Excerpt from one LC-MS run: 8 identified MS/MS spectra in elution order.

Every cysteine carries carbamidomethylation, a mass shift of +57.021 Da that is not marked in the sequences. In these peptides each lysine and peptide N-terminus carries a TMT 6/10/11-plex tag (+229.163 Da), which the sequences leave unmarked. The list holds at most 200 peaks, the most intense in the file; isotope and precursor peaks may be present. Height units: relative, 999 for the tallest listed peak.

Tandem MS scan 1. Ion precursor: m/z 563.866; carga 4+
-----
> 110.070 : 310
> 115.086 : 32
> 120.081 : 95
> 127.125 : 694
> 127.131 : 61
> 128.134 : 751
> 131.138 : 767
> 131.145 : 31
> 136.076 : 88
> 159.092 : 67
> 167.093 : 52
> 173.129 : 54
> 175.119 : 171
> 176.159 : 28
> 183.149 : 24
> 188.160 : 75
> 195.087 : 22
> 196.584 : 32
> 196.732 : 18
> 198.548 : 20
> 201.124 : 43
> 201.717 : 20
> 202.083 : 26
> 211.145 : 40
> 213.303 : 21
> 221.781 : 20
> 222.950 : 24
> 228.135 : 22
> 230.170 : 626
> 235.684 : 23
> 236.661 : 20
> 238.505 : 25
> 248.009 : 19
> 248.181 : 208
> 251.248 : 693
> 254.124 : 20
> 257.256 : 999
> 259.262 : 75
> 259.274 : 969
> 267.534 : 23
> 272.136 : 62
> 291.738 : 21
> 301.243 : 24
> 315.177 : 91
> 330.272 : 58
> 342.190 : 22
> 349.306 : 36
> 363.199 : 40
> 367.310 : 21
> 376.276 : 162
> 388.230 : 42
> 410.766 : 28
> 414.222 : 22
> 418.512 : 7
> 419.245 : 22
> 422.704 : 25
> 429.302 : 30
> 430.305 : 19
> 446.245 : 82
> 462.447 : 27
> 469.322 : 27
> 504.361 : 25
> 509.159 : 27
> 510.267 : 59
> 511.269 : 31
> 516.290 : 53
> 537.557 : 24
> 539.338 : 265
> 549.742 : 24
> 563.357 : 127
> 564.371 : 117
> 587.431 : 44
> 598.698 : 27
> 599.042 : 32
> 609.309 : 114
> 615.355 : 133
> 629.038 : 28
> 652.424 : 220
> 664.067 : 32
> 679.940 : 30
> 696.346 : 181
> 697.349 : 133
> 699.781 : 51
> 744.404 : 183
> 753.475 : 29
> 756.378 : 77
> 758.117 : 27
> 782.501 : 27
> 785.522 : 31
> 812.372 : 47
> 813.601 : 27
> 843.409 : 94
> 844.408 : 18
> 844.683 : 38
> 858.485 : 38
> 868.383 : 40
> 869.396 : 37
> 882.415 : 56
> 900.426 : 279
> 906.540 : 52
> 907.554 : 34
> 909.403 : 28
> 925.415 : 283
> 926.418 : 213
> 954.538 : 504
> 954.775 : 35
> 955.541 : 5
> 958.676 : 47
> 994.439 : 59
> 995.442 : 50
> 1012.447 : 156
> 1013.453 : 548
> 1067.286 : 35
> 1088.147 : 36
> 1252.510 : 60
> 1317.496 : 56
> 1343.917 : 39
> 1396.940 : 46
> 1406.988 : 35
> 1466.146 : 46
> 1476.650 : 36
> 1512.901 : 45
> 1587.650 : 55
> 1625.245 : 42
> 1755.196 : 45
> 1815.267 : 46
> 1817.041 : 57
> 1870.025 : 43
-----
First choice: KILQKPIEVQVGGR
Reliability: 90%
PTMs: only the fixed ones
Formula: C94[13C]12H185N24[15N]3O25
Protein: Probable ATP-dependent RNA helicase DDX46 (MGAL_10B004034, A0A8B6EF07)
Precursor neutral mass: 2251.435 Da
Stretches of unproven order: Q4-K5, P6-I7, V11-G13
Matched peaks: 175.12 y1, 388.23 y4, 516.29 y5, 615.36 y6, 744.40 y7, 954.54 y9, 587.43 b1, 813.60 b3, 272.14 y3-NH3, 230.17 intact tag, 127.13 reporter ion, 127.13 reporter ion, 128.13 reporter ion, 131.14 reporter ion, 131.15 reporter ion, 955.54 y9 isotope

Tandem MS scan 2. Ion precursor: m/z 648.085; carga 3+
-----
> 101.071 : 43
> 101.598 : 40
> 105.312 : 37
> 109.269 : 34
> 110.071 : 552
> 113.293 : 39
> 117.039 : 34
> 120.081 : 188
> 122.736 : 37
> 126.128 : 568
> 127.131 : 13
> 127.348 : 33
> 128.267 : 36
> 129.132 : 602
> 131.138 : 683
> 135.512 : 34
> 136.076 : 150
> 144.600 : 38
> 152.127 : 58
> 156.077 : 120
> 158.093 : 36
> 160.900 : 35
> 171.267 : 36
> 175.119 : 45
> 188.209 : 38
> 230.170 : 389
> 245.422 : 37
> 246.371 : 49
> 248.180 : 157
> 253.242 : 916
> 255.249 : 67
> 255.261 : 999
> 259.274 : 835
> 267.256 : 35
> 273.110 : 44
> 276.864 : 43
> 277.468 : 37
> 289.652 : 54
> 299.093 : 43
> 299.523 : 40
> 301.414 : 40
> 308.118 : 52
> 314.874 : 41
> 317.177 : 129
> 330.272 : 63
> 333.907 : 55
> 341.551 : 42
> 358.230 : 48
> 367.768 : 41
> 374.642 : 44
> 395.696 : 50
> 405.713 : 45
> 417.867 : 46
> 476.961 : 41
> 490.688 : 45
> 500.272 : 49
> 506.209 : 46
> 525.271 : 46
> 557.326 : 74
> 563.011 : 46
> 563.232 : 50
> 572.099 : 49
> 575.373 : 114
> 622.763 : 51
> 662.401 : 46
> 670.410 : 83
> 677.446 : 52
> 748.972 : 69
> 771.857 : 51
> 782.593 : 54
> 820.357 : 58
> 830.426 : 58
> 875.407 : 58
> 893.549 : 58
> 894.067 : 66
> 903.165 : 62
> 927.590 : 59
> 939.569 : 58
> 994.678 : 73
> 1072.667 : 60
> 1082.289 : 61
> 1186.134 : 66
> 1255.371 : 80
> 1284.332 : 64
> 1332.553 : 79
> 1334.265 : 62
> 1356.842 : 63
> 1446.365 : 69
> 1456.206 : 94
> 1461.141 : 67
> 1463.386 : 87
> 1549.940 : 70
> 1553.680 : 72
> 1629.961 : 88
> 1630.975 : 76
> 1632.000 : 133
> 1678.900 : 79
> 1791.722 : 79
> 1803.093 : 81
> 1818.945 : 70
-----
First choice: QAQLVQKLQAK
Reliability: 85%
PTMs: only the fixed ones
Formula: C79[13C]12H159N20[15N]3O22
Protein: Rootletin (MGAL_10B030738, A0A8B6DTX0)
Precursor neutral mass: 1941.233 Da
Stretches of unproven order: A2-Q3, V5-L8, Q9-K11
Matched peaks: 575.37 y3, 358.23 b1, 557.33 b3, 670.41 b4, 748.97 y9-NH3++, 1549.94 b10-NH3, 101.07 immonium Q, 230.17 intact tag, 126.13 reporter ion, 127.13 reporter ion, 129.13 reporter ion, 131.14 reporter ion

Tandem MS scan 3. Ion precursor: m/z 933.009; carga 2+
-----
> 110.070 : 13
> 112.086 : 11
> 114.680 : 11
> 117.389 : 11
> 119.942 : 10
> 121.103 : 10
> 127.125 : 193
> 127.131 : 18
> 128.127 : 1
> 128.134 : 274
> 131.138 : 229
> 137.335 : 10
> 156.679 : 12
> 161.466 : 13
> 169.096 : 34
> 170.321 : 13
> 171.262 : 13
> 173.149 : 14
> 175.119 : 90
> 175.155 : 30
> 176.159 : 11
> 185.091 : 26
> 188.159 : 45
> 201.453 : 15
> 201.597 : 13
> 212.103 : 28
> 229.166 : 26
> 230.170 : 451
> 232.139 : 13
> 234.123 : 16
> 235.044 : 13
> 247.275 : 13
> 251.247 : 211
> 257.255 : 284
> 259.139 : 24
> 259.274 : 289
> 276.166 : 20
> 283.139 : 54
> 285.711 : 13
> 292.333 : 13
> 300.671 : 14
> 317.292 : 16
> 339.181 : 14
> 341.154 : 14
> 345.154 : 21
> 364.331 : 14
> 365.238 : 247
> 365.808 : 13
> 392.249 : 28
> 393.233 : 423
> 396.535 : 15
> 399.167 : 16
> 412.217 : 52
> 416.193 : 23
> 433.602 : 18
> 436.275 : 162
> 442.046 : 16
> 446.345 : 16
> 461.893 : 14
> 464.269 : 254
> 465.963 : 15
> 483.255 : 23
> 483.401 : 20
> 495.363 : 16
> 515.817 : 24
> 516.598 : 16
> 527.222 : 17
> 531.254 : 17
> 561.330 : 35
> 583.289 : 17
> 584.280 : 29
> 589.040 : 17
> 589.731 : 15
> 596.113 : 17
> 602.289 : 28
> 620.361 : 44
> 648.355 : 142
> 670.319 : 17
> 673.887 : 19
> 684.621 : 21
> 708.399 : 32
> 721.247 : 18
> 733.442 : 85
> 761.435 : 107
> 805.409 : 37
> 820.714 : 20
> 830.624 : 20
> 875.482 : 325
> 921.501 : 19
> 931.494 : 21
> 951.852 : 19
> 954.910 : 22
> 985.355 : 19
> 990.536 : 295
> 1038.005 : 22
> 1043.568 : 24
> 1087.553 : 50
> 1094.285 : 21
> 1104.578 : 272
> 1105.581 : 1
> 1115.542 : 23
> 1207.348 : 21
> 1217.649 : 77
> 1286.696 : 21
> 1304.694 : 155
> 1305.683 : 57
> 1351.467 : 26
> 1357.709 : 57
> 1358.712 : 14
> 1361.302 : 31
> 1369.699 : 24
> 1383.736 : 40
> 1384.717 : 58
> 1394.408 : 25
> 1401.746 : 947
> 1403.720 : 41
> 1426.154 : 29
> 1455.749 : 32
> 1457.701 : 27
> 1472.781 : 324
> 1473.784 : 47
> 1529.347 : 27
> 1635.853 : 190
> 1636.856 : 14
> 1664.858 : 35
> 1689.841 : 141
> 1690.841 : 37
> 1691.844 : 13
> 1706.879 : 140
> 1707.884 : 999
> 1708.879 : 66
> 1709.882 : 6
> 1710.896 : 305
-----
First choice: YAPSINPANFTALTR
Reliability: 99%
PTMs: only the fixed ones
Formula: C82[13C]4H134N21[15N]O24
Protein: Malate dehydrogenase (MGAL_10B049307, Q3S892)
Precursor neutral mass: 1864.003 Da
Stretches of unproven order: P3-S4, P7-A8, F10-L13
Matched peaks: 175.12 y1, 276.17 y2, 708.40 y6, 990.54 y9, 1104.58 y10, 1401.75 y13, 1472.78 y14, 393.23 b1, 464.27 b2, 648.36 b4, 761.44 b5, 875.48 b6, 1043.57 b8, 259.14 y2-NH3, 1087.55 y10-NH3, 1383.74 y13-H2O, 1384.72 y13-NH3, 1455.75 y14-NH3, 365.24 a1, 436.28 a2, 620.36 a4, 733.44 a5, 169.10 internal AP, 185.09 internal PS, 212.10 internal NP, 283.14 internal NPA, 412.22 internal PSIN, 531.25 internal PANFT, 602.29 internal PANFTA, 112.09 immonium R-NH3, 230.17 intact tag, 127.13 reporter ion, 127.13 reporter ion, 128.13 reporter ion, 128.13 reporter ion, 131.14 reporter ion, 1105.58 y10 isotope, 1473.78 y14 isotope

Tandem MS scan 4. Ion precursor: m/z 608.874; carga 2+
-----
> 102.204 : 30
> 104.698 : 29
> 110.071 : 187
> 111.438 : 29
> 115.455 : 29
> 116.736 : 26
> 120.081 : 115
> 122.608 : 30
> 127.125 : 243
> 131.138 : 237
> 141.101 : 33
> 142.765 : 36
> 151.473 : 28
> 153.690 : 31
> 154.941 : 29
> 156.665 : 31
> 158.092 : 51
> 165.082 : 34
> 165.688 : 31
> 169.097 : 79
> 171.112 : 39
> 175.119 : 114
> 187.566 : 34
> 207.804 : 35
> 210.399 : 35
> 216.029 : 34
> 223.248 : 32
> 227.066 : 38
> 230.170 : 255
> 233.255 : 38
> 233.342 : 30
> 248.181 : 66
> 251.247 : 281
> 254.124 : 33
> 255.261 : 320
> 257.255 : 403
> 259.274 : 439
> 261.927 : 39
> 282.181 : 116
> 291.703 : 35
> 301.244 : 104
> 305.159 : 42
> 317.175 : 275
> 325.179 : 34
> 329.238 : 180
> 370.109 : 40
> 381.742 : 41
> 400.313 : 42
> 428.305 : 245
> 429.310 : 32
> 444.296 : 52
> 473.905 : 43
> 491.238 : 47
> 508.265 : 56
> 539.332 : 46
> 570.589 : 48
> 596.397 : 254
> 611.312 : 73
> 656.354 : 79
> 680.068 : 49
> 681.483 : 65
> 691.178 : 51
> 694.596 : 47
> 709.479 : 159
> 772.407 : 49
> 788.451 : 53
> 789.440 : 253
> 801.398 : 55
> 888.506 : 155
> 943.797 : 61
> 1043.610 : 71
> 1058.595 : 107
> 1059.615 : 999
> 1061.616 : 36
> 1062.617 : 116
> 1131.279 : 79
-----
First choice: VVPAIWFR
Reliability: 98%
PTMs: only the fixed ones
Formula: C58[13C]4H94N13[15N]O11
Protein: Endoplasmic reticulum-Golgi intermediate compartment protein 1 (MGAL_10B013827, A0A8B6EDP9)
Precursor neutral mass: 1215.733 Da
Stretches of unproven order: P3-A4, W6-F7
Matched peaks: 175.12 y1, 508.27 y3, 789.44 y6, 888.51 y7, 329.24 b1, 428.31 b2, 596.40 b4, 709.48 b5, 158.09 y1-NH3, 305.16 y2-NH3, 491.24 y3-NH3, 772.41 y6-NH3, 301.24 a1, 400.31 a2, 681.48 a5, 282.18 internal PAI, 120.08 immonium F, 230.17 intact tag, 127.13 reporter ion, 131.14 reporter ion, 429.31 b2 isotope

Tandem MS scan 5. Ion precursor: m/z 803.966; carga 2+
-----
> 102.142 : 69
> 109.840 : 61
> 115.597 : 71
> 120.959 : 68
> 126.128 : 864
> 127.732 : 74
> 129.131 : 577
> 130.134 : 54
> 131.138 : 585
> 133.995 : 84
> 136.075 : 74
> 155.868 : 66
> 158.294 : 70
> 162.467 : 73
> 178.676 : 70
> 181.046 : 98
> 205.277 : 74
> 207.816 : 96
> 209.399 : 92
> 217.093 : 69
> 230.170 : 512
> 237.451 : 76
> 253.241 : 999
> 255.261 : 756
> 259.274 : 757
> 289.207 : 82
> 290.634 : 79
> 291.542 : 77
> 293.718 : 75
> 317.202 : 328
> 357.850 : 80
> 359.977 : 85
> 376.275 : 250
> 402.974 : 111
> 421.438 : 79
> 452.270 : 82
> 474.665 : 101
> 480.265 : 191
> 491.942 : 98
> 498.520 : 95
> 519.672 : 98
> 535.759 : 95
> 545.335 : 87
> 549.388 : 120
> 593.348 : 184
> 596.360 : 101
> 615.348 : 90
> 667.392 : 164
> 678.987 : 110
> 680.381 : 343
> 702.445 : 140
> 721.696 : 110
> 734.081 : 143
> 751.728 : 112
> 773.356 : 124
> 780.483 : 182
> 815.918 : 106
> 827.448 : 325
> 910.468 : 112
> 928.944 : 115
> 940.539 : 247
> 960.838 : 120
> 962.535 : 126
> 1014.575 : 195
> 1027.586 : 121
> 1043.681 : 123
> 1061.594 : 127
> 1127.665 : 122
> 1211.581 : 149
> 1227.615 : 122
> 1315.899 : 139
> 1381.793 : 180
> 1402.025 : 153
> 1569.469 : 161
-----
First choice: SYLSFIAGYK
Reliability: 99%
PTMs: only the fixed ones
Formula: C72[13C]8H121N13[15N]2O19
Protein: Dynein heavy chain, axonemal (MGAL_10B085544, A0A8B6FT09)
Precursor neutral mass: 1605.917 Da
Stretches of unproven order: G8-Y9
Matched peaks: 376.28 y1, 596.36 y3, 667.39 y4, 780.48 y5, 1014.58 y7, 1127.67 y8, 317.20 b1, 480.27 b2, 593.35 b3, 680.38 b4, 827.45 b5, 940.54 b6, 289.21 a1, 452.27 a2, 136.08 immonium Y, 230.17 intact tag, 126.13 reporter ion, 129.13 reporter ion, 130.13 reporter ion, 131.14 reporter ion

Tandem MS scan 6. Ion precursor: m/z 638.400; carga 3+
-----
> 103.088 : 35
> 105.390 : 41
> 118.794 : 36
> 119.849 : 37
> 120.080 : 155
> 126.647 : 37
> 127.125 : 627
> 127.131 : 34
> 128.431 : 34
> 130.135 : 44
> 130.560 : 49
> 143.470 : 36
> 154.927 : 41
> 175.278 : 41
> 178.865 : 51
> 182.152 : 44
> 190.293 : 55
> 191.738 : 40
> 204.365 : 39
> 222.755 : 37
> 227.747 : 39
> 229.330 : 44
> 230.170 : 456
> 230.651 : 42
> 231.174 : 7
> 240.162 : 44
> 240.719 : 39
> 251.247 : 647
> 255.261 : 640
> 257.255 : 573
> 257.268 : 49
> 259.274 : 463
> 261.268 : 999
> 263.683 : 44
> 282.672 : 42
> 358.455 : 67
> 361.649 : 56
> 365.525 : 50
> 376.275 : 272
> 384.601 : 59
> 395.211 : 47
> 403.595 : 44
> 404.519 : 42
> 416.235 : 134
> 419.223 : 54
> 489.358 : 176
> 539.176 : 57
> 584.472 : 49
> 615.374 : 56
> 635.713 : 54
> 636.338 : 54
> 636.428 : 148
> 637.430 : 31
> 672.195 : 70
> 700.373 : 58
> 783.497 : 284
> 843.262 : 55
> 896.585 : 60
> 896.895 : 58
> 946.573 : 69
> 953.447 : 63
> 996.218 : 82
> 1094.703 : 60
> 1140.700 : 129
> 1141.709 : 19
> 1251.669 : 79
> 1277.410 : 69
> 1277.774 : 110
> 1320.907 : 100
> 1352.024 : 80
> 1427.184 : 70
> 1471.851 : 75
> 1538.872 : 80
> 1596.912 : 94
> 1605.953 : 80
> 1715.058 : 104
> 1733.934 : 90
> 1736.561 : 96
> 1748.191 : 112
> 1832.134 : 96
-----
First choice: ADKPFLFFIK
Reliability: 99%
PTMs: only the fixed ones
Formula: C87[13C]12H152N15[15N]3O19
Protein: Serpin B (MGAL_10B046390, A0A8B6EWL8)
Precursor neutral mass: 1912.178 Da
Stretches of unproven order: A1-D2, P4-F5
Matched peaks: 376.28 y1, 489.36 y2, 636.43 y3, 783.50 y4, 896.59 y5, 1140.70 y7, 416.24 b2, 1277.77 b7, 120.08 immonium F, 230.17 intact tag, 127.13 reporter ion, 127.13 reporter ion, 130.14 reporter ion, 231.17 intact tag isotope, 637.43 y3 isotope, 1141.71 y7 isotope

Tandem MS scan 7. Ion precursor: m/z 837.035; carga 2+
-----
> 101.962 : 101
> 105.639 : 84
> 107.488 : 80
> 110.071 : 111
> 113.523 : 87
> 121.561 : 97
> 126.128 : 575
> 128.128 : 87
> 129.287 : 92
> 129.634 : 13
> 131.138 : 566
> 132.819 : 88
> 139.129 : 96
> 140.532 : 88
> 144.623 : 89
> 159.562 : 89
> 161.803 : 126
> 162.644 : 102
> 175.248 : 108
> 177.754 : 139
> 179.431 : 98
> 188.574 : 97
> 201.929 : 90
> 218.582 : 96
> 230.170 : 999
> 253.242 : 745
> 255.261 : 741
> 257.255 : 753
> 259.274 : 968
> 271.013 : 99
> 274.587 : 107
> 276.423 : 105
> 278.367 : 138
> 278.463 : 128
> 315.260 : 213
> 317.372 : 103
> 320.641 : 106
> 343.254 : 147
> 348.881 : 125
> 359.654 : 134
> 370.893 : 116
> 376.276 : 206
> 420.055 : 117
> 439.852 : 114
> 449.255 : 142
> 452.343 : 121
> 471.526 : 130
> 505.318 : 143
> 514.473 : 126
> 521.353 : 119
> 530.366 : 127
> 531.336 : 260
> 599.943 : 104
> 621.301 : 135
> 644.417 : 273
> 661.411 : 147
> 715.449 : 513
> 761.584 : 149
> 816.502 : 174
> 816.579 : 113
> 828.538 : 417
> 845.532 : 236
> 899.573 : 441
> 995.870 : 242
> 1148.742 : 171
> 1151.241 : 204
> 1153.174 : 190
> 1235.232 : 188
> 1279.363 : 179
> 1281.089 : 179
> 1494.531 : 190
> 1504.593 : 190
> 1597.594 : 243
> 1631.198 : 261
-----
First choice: LSTIALALGVEK
Reliability: 99%
PTMs: only the fixed ones
Formula: C71[13C]8H139N15[15N]2O21
Protein: Serine/threonine-protein phosphatase 2A regulatory subunit A (MGAL_10B028679, A0A8B6HB25)
Precursor neutral mass: 1672.055 Da
Stretches of unproven order: S2-T3, G9-V10
Matched peaks: 376.28 y1, 505.32 y2, 661.41 y4, 845.53 y6, 343.25 b1, 531.34 b3, 644.42 b4, 715.45 b5, 828.54 b6, 899.57 b7, 315.26 a1, 230.17 intact tag, 126.13 reporter ion, 128.13 reporter ion, 131.14 reporter ion

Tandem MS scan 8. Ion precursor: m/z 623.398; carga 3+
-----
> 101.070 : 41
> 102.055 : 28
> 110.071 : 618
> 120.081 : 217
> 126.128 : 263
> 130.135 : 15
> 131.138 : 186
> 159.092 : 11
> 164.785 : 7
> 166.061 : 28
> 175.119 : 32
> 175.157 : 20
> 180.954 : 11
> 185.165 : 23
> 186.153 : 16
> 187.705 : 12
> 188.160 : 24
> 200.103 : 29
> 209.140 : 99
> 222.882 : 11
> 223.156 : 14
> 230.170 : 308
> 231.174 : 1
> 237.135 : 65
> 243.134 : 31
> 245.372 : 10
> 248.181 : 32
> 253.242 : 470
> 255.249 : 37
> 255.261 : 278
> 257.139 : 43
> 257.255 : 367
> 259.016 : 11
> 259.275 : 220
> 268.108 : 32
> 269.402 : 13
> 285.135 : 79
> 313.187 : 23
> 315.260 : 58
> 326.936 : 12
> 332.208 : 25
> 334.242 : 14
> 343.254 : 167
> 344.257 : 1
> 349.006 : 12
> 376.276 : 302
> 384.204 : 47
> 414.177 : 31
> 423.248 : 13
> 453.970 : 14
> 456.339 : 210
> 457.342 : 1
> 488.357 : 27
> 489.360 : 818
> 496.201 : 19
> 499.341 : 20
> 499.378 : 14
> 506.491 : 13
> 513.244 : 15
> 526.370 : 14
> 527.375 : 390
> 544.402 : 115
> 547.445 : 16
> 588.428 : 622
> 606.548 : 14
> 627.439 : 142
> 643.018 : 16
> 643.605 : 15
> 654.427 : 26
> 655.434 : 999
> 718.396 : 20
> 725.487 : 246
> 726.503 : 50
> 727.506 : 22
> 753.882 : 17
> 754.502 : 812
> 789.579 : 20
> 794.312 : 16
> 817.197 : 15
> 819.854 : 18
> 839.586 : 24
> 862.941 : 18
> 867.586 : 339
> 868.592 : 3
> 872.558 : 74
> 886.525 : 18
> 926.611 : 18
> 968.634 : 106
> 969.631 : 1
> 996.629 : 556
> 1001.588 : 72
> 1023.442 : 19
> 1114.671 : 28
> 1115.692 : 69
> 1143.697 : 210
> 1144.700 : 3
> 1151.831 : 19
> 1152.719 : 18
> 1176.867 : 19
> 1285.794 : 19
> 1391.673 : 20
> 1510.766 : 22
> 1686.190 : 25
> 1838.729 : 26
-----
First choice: LLAQVLEFHVLK
Reliability: 99%
PTMs: only the fixed ones
Formula: C84[13C]8H152N18[15N]2O20
Protein: FAS1 domain-containing protein (MGAL_10B041564, A0A8B6F6T7)
Precursor neutral mass: 1867.172 Da
Stretches of unproven order: none
Matched peaks: 376.28 y1, 489.36 y2, 588.43 y3, 725.49 y4, 872.56 y5, 343.25 b1, 456.34 b2, 527.38 b3, 655.43 b4, 754.50 b5, 867.59 b6, 996.63 b7, 1143.70 b8, 315.26 a1, 499.38 a3, 627.44 a4, 726.50 a5, 839.59 a6, 968.63 a7, 200.10 internal AQ, 209.14 internal HV-CO, 237.14 internal HV, 243.13 internal LE, 257.14 internal FH-CO, 285.14 internal FH, 313.19 internal LAQ, 384.20 internal FHV, 414.18 internal EFH, 513.24 internal EFHV, 101.07 immonium Q, 102.06 immonium E, 110.07 immonium H, 120.08 immonium F, 230.17 intact tag, 126.13 reporter ion, 130.14 reporter ion, 131.14 reporter ion, 231.17 intact tag isotope, 344.26 b1 isotope, 457.34 b2 isotope, 727.51 a5 isotope, 868.59 b6 isotope, 969.63 a7 isotope, 1144.70 b8 isotope

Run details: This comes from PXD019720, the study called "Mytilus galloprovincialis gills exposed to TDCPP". In terms of species, the sample is from Mytilus galloprovincialis. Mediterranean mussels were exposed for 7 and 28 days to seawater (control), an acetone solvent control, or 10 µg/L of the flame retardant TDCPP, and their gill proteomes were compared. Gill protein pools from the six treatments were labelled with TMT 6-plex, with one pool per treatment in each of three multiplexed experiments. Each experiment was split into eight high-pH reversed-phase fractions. Conditions of this sample: run type: fraction series; material: gills; mixed conditions: control, solvent control (acetone) and TDCPP 10 µg/L at 7 and 28 days; extract: high pH reversed-phase peptide fraction; fraction: fraction 8. Proteolysis: trypsin. Measured on LTQ Orbitrap Elite.